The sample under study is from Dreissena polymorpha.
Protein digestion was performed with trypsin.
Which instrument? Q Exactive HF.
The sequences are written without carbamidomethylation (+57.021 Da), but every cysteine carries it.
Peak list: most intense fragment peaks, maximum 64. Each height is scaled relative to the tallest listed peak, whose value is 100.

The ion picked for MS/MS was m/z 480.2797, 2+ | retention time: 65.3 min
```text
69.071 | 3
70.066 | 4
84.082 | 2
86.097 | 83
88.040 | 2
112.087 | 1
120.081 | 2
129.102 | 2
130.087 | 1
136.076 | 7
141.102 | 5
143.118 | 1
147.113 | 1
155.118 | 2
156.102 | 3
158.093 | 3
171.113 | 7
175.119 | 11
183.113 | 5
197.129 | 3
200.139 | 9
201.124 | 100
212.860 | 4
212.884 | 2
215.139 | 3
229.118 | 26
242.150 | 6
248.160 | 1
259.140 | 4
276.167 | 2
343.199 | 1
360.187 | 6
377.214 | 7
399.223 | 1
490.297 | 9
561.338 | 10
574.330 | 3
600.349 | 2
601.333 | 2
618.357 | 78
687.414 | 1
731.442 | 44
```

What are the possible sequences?
DIIGALTTR
Match confidence: 99%

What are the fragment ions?
175.119 -> y1, 276.167 -> y2, 377.214 -> y3, 490.297 -> y4, 561.338 -> y5, 618.357 -> y6, 731.442 -> y7, 229.118 -> b2, 399.223 -> b4, 158.093 -> y1-NH3, 259.140 -> y2-NH3, 360.187 -> y3-NH3, 600.349 -> y6-H2O, 601.333 -> y6-NH3, 88.040 -> a1, 201.124 -> a2, 143.118 -> internal IG-CO, 171.113 -> internal IG, 197.129 -> internal LT-H2O, 215.139 -> internal LT, 242.150 -> internal IGA, 343.199 -> internal GALT, 86.097 -> immonium L/I, 112.087 -> immonium R-NH3

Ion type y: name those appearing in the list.
y1, y2, y3, y4, y5, y6 and y7.

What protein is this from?
Uncharacterized protein (DPMN_037633, A0A9D4MFQ2), residues 94 to 102.

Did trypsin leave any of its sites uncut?
Zero missed sites.